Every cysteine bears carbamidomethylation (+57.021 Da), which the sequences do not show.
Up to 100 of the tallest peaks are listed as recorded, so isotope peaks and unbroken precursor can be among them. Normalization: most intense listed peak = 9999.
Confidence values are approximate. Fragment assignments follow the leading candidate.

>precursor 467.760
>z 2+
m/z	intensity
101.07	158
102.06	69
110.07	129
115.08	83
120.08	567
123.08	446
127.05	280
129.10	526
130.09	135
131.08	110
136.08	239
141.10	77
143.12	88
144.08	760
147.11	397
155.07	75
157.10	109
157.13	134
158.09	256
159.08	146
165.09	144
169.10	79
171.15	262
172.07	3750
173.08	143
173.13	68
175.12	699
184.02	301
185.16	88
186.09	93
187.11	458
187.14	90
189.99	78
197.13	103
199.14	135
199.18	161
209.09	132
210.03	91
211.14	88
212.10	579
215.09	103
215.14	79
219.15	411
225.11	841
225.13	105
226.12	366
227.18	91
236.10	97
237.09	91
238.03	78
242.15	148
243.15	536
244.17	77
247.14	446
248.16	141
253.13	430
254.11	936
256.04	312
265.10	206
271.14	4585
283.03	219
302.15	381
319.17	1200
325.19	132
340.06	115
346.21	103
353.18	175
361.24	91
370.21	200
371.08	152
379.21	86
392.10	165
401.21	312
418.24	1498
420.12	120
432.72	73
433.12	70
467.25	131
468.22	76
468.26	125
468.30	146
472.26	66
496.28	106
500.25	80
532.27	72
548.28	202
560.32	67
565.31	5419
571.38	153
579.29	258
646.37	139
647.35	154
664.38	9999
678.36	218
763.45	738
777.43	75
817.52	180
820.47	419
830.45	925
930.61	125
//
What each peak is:
y1	175.12
y3	319.17
y4	418.24
y5	565.31
y6	664.38
y7	763.45
y8	820.47
b2	172.07
b3	271.14
b4	370.21
y1-NH3	158.09
y3-NH3	302.15
y4-NH3	401.21
y5-NH3	548.28
y6-H2O	646.37
y6-NH3	647.35
b3-H2O	253.13
b3-NH3	254.11
b4-NH3	353.18
b5-NH3	500.25
a2	144.08
a3	243.15
internal-GV-CO	129.10
internal-GV	157.10
internal-VV-CO	171.15
internal-VV	199.14
internal-VF-CO	219.15
internal-VF	247.14
internal-VVF	346.21
F immonium	120.08
b2+i	173.08
Proposed peptides:
  NGVVFVGSR | 99%
Mods: none
Elemental formula: C41H67N13O12
Calculated mass: 933.5032 Da
Bond coverage: 7 of 8
Neutral mass: 933.505 Da
Termini: one end was not made by the enzyme

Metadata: The sample comes from Homo sapiens. Conditions of this sample: strain: U2OS; material: cell lysate pull-down (bound fraction); extract: nanotrap immunoprecipitation. Proteins were proteolysed with trypsin. Acquisition instrument: Q Exactive HF. Charge deconvolution was applied to those fragments whose charge was readable.